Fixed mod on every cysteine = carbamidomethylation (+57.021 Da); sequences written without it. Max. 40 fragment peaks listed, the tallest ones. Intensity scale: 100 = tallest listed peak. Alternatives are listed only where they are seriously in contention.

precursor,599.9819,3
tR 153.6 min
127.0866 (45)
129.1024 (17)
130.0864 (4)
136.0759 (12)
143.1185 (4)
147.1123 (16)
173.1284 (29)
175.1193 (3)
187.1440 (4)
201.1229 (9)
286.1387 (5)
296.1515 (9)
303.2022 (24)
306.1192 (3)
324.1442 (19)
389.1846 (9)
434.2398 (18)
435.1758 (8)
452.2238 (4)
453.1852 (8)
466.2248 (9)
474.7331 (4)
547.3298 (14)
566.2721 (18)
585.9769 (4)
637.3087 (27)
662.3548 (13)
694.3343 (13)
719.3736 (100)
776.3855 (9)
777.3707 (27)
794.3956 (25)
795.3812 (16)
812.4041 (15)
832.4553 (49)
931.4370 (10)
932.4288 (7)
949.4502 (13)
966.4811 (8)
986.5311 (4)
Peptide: HWELAGTK[Carbamyl]LGDIMGVK [0.99]
Elemental formula: C80H128N22O23S
Theoretical neutral mass: 1796.9243 Da
Error: -0.3 ppm
Residues whose order the peaks leave open: H1-W2, G14-V15
Labelled peaks: 129.1024 [y1-H2O+]; 130.0864 [y1-NH3+]; 147.1123 [y1+]; 286.1387 [internal-LGD]; 296.1515 [a2+]; 303.2022 [y3+]; 324.1442 [b2+]; 389.1846 [b7-H2O++]; 434.2398 [y4+]; 435.1758 [b3-H2O+]; 453.1852 [b3+]; 474.7331 [b8-H2O++]; 547.3298 [y5+]; 566.2721 [b4+]; 637.3087 [b5+]; 662.3548 [y6+]; 694.3343 [b6+]; 719.3736 [y7+]; 777.3707 [b7-H2O+]; 795.3812 [b7+]; 832.4553 [y8+]; 949.4502 [b8-NH3+]; 966.4811 [b8+]; 986.5311 [y9-NH3+]

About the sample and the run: Derived from Homo sapiens. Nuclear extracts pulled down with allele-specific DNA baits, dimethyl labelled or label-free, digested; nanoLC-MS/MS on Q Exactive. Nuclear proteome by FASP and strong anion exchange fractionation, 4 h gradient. Sample conditions: strain: LoVo. The digest was prepared with trypsin. Dissociation method: HCD.